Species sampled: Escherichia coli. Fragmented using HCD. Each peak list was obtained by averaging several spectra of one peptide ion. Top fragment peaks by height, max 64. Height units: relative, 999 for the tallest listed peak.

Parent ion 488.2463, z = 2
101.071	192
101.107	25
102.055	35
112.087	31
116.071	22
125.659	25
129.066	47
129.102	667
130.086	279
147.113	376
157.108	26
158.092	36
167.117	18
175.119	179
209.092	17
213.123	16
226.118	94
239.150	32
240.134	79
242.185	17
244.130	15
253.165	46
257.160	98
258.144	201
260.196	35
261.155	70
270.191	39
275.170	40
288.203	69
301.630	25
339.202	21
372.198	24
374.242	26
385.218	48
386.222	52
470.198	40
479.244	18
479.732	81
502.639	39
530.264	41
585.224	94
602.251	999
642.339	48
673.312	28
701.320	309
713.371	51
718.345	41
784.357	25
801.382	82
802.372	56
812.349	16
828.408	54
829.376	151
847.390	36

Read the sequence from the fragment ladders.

The 2+ precursor ion, m/z 488.2463, has neutral mass 974.478 Da.

Beginning at water plus a proton (19.018), read the y ions from the C-terminus:
y1 147.113: +128.095 = K
y2 275.170: +128.057 = Q
y3 374.242: +99.072 = V
What is left from the last y ion to MH+: 601.24 = a stretch that the mass alone does not identify

Beginning at a proton (1.007), read the b ions from the N-terminus:
b(n) 372.198: +371.191 = a stretch that the mass alone does not identify
b(n) 602.251: +230.053 = perhaps D + D
b(n) 701.320: +99.069 = V
b(n) 829.376: +128.056 = Q
Delta mass, final b ion to full peptide (MH+ minus water): 128.10 = K

These steps get as far as [371.191][230.053]VQK, leaving the gaps open.

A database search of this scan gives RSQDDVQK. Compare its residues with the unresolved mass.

RSQ accounts for the 371.191 gap (calc. 371.192).
DD accounts for the 230.053 gap (calc. 230.054).
The whole peptide comes to 974.478 Da, against 974.478 measured.

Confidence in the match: almost certain
Ions assigned: y1 = 147.113; y2 = 275.170; y3 = 374.242; b3 = 372.198; b5 = 602.251; b5++ = 301.630; b6 = 701.320; b7 = 829.376; y1-H2O = 129.102; y1-NH3 = 130.086; y2-H2O = 257.160; y2-NH3 = 258.144; b4-NH3 = 470.198; b5-NH3 = 585.224; b7-NH3 = 812.349; a7 = 801.382; precursor-H2O++ = 479.244; precursor-NH3++ = 479.732; immonium Q = 101.071; immonium K = 101.107; immonium R-NH3 = 112.087; a7 13C = 802.372